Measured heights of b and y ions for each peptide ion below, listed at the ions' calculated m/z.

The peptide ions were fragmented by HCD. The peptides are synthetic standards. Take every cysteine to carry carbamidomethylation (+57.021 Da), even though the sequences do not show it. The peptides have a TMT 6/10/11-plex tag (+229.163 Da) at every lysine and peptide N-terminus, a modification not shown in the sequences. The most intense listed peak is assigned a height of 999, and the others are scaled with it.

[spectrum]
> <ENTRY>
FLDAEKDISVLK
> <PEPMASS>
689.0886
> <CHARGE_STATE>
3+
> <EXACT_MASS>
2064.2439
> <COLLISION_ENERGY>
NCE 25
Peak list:
(376.2757 110) = y(1); (377.2386 50) = b(1); (489.3598 110) = y(2); (490.3227 40) = b(2); (581.8472 110) = b(6)++; (588.4282 80) = y(3); (605.3496 420) = b(3); (630.9182 190) = y(7)++
(639.3607 839) = b(7)++; (675.4603 230) = y(4); (695.9028 280) = b(8)++; (730.9581 999) = y(9)++; (739.4188 110) = b(9)++; (788.5443 340) = y(5); (788.9530 270) = b(10)++; (805.4293 80) = b(5)
(845.0135 170) = y(11)++; (845.4950 240) = b(11)++; (903.5712 40) = y(6)

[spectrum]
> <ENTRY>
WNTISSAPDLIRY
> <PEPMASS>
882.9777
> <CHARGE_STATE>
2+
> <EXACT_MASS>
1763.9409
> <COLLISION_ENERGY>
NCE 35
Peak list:
(182.0812 20) = y(1); (338.1823 110) = y(2); (416.2495 460) = b(1); (451.2664 70) = y(3); (530.2924 310) = b(2); (564.3504 999) = y(4); (631.3401 410) = b(3); (679.3774 20) = y(5)
(744.4242 240) = b(4); (776.4301 130) = y(6); (792.4408 120) = b(12)++; (831.4562 170) = b(5); (847.4672 70) = y(7); (918.4882 170) = b(6); (934.4993 70) = y(8); (989.5254 240) = b(7)
(1021.5313 210) = y(9); (1134.6154 90) = y(10); (1201.6051 210) = b(9); (1235.6631 80) = y(11); (1314.6891 40) = b(10); (1349.7059 120) = y(12)

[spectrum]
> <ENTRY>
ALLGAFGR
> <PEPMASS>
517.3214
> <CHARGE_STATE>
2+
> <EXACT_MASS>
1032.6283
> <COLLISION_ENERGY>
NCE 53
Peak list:
(175.1190 559) = y(1); (232.1404 130) = y(2); (301.2073 999) = b(1); (379.2088 70) = y(3); (414.2914 779) = b(2); (450.2459 40) = y(4); (507.2674 110) = y(5); (527.3754 340) = b(3)
(584.3969 639) = b(4); (620.3515 50) = y(6); (655.4340 80) = b(5); (733.4355 30) = y(7)

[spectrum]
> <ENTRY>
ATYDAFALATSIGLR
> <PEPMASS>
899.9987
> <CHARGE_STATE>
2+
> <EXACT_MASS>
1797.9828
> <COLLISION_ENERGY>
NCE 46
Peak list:
(175.1190 999) = y(1); (288.2030 80) = y(2); (301.2073 879) = b(1); (345.2245 170) = y(3); (402.2550 380) = b(2); (458.3085 120) = y(4); (545.3406 100) = y(5); (565.3184 90) = b(3)
(646.3882 40) = y(6); (680.3453 789) = b(4); (717.4254 50) = y(7); (751.3824 639) = b(5); (830.5094 40) = y(8); (898.4508 290) = b(6); (901.5466 40) = y(9); (969.4879 260) = b(7)
(1048.6150 20) = y(10); (1082.5720 40) = b(8); (1119.6521 140) = y(11); (1153.6091 10) = b(9); (1234.6790 20) = y(12)

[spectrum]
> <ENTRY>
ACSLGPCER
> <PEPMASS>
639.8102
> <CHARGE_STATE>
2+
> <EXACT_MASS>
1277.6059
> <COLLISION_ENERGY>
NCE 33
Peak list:
(175.1190 659) = y(1); (301.2073 310) = b(1); (304.1616 80) = y(2); (461.2380 190) = b(2); (548.2700 320) = b(3); (561.2449 140) = y(4); (618.2664 300) = y(5); (661.3541 609) = b(4)
(718.3755 999) = b(5); (731.3505 150) = y(6); (818.3825 170) = y(7); (975.4589 200) = b(7); (978.4131 400) = y(8); (1104.5016 370) = b(8)

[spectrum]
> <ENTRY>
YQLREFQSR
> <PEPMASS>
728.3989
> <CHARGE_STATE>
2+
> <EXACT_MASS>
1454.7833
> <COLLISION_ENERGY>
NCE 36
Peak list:
(175.1190 999) = y(1); (262.1510 133) = y(2); (390.2096 67) = y(3); (393.2336 300) = b(1); (395.7423 67) = b(4)++; (460.2636 33) = b(5)++; (521.2921 333) = b(2); (532.2858 67) = y(8)++
(533.7978 67) = b(6)++; (537.2780 466) = y(4); (597.8271 166) = b(7)++; (634.3762 266) = b(3); (641.3431 266) = b(8)++; (666.3206 266) = y(5); (790.4773 100) = b(4); (919.5199 200) = b(5)
(1066.5883 67) = b(6); (1194.6469 100) = b(7)

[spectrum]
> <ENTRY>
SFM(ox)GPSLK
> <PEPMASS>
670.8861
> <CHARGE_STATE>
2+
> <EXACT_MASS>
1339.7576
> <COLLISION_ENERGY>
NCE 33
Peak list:
(317.2022 999) = b(1); (337.2259 30) = y(4)++; (365.7367 10) = y(5)++; (376.2757 989) = y(1); (464.2707 619) = b(2); (489.3598 240) = y(2); (512.7886 10) = y(7)++; (576.3918 60) = y(3)
(611.3060 200) = b(3); (668.3275 110) = b(4); (673.4446 400) = y(4); (730.4661 539) = y(5); (852.4123 30) = b(6); (877.5015 60) = y(6); (965.4964 50) = b(7); (1024.5698 50) = y(7)

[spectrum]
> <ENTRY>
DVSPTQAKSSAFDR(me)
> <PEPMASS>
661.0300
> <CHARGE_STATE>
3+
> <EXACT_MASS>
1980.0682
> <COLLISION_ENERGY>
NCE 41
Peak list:
(189.1346 999) = y(1); (304.1616 50) = y(2); (345.1971 709) = b(1); (444.2656 260) = b(2); (451.2299 30) = y(3); (522.2671 40) = y(4); (527.2982 30) = y(7)++; (531.2976 460) = b(3)
(562.8167 30) = y(8)++; (609.2991 60) = y(5); (626.8460 30) = y(9)++; (628.3503 20) = b(4); (643.3795 70) = b(8)++; (677.3698 20) = y(10)++; (686.8954 20) = b(9)++; (696.3311 100) = y(6)
(725.8962 100) = y(11)++; (729.3980 70) = b(5); (730.4115 60) = b(10)++; (765.9301 30) = b(11)++; (769.4122 50) = y(12)++; (818.9464 50) = y(13)++; (839.4642 10) = b(12)++; (857.4566 50) = b(6)
(896.9777 50) = b(13)++; (928.4937 50) = b(7); (1053.5890 10) = y(7); (1124.6261 20) = y(8); (1252.6847 10) = y(9); (1450.7852 20) = y(11)

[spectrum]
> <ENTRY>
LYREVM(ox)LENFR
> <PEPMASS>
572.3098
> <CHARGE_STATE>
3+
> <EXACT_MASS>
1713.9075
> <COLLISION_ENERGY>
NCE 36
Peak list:
(175.1190 999) = y(1); (322.1874 197) = y(2); (331.7130 524) = b(3)++; (339.6821 49) = y(5)++; (343.2543 426) = b(1); (396.2343 442) = b(4)++; (436.2303 720) = y(3); (445.7685 197) = b(5)++
(506.3176 360) = b(2); (519.2862 279) = b(6)++; (565.2729 720) = y(4); (575.8282 180) = b(7)++; (640.3495 328) = b(8)++; (678.3569 982) = y(5); (686.8375 49) = y(10)++; (697.3710 491) = b(9)++
(770.9052 246) = b(10)++; (825.3923 229) = y(6); (924.4608 65) = y(7); (1053.5034 49) = y(8); (1393.7347 33) = b(9)

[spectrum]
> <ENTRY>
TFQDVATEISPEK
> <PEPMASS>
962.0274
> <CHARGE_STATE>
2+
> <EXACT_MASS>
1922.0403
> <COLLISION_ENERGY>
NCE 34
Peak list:
(331.2179 360) = b(1); (376.2757 589) = y(1); (478.2863 240) = b(2); (505.3183 40) = y(2); (602.3711 999) = y(3); (606.3448 210) = b(3); (689.4031 649) = y(4); (721.3718 909) = b(4)
(802.4872 230) = y(5); (820.4402 310) = b(5); (891.4774 240) = b(6); (931.5298 130) = y(6); (992.5250 110) = b(7); (1032.5775 180) = y(7); (1103.6146 230) = y(8); (1121.5676 240) = b(8)
(1202.6830 180) = y(9); (1234.6517 180) = b(9); (1317.7100 80) = y(10); (1321.6837 140) = b(10); (1445.7686 30) = y(11); (1547.7791 30) = b(12); (1592.8369 30) = y(12)

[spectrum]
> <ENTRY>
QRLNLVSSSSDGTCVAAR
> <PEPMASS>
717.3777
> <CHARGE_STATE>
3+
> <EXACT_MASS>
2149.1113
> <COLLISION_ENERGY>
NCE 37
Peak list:
(175.1190 519) = y(1); (246.1561 70) = y(2); (257.6686 90) = b(2)++; (317.1932 140) = y(3); (371.2321 350) = b(4)++; (416.2616 110) = y(4); (427.7741 380) = b(5)++; (477.3083 470) = b(6)++
(520.8243 290) = b(7)++; (564.3403 250) = b(8)++; (576.2922 190) = y(5); (607.8564 160) = b(9)++; (651.3724 140) = b(10)++; (677.3399 110) = y(6); (708.8859 779) = b(11)++; (734.3614 999) = y(7)
(737.3966 200) = b(12)++; (741.4569 70) = b(4); (787.9204 190) = b(13)++; (849.3883 210) = y(8); (854.5410 100) = b(5); (867.9357 140) = b(14)++; (917.4700 80) = b(15)++; (936.4203 200) = y(9)
(952.9885 50) = b(16)++; (988.5071 90) = b(17)++; (1023.4524 170) = y(10); (1110.4844 160) = y(11); (1197.5165 410) = y(12); (1296.5848 50) = y(13)

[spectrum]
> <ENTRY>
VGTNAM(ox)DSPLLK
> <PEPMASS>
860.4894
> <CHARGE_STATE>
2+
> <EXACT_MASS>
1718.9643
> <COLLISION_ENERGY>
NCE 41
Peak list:
(329.2386 539) = b(1); (376.2757 999) = y(1); (386.2601 290) = b(2); (487.3078 250) = b(3); (489.3598 519) = y(2); (601.3507 500) = b(4); (602.4438 80) = y(3); (672.3878 360) = b(5)
(699.4966 669) = y(4); (786.5287 549) = y(5); (901.5556 130) = y(6); (934.4501 60) = b(7); (1021.4822 20) = b(8)

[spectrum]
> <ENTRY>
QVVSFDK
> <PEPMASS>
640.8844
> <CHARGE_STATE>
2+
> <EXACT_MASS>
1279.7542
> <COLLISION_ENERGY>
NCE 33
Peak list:
(358.2288 799) = b(1); (376.2757 999) = y(1); (457.2972 599) = b(2); (491.3027 170) = y(2); (556.3656 400) = b(3); (638.3711 150) = y(3); (643.3976 160) = b(4); (725.4031 440) = y(4)
(790.4661 60) = b(5); (824.4716 350) = y(5); (905.4930 340) = b(6); (923.5400 360) = y(6)